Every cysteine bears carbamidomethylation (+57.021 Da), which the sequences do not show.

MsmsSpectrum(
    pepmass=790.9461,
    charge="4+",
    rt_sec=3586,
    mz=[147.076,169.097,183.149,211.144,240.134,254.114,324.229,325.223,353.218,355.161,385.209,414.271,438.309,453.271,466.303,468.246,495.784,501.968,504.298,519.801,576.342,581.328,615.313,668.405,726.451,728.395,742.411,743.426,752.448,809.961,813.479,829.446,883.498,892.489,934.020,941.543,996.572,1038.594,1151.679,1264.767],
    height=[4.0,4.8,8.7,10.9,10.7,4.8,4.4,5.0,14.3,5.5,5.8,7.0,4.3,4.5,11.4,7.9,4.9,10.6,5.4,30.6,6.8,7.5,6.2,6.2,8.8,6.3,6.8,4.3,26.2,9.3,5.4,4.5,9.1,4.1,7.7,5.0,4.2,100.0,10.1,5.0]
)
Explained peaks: 1038.594 (y11), 519.801 (y11^2+), 752.448 (y16^2+), 353.218 (int PAAL), 466.303 (int PAALL), 211.144 (int PL), 240.134 (int PAA), 501.968 (y16^3+), 1151.679 (y12), 809.961 (y17^2+), 883.498 (y18^2+), 726.451 (y7), 183.149 (int PL-CO), 934.020 (y19^2+), 414.271 (y4), 576.342 (y12^2+), 668.405 (y14^2+), 385.209 (b4), 355.161 (int DPAA), 813.479 (y8), 1264.767 (y13), 941.543 (y10), 169.097 (int PA), 254.114 (b3-H2O), 829.446 (b15^2+), 453.271 (int PLIE), 324.229 (int PLI), 996.572 (b9), 147.076 (a2)
Putative IDs:
- SSPLIEKLQANLTFDPAALLPGASPKSPGLK, probability 90%
Modifications: none; Molecular formula: C144H238N36O43; Intensity explained: 85%; Cleavages seen: 14 of 30; Source protein: CapZ-interacting protein (RCSD1, Q6JBY9); Location: 82-112; Stretches of unproven order: S1-L4, I5-Q9, A10-L12, P16-A17, G22-A23, P25-S27, P28-K31

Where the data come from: Sample: Homo sapiens. The peptides result from digestion with trypsin. Tandem mass spectra were obtained by HCD.